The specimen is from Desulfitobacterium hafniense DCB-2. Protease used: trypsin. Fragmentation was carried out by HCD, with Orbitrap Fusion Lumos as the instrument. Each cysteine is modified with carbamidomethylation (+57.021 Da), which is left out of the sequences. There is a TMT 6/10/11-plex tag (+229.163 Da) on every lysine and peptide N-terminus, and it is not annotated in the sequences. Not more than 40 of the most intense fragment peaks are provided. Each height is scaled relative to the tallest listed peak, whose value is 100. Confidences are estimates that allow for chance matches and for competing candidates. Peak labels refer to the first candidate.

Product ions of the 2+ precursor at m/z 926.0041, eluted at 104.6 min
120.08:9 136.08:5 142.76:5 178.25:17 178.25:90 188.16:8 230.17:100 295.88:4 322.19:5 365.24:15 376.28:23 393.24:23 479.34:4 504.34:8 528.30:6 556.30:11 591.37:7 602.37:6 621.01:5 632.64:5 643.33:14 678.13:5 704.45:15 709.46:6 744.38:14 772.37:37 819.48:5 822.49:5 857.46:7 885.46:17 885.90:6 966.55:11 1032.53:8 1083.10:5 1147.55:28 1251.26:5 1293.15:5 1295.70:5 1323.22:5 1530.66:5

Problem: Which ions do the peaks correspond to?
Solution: [(376.28, "y1 +K"), (504.34, "y2 +Q"), (591.37, "y3 +S"), (704.45, "y4 +L"), (819.48, "y5 +D"), (966.55, "y6 +F"), (1295.70, "y9 +SEI"), (393.24, "b1 +Y"), (556.30, "b2 +Y"), (643.33, "b3 +S"), (772.37, "b4 +E"), (885.46, "b5 +I"), (1032.53, "b6 +F"), (1147.55, "b7 +D"), (365.24, "a1"), (528.30, "a2"), (744.38, "a4"), (857.46, "a5"), (120.08, "imm(F)"), (136.08, "imm(Y)"), (230.17, "tag ion")]

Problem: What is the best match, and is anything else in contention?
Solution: YYSEIFDLSQK (prob. 99%)

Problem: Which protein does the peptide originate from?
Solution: DUF1836 domain-containing protein (Dhaf_2901, B8FYK1), residues 118 to 128.

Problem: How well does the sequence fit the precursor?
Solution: Calculated m/z: 926.0007; error: +3.7 ppm.

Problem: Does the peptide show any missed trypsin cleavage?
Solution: It has none.

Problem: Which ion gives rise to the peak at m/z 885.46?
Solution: Peak at m/z 885.46, assigned b5: the first 5 residues (YYSEI), charge 1+.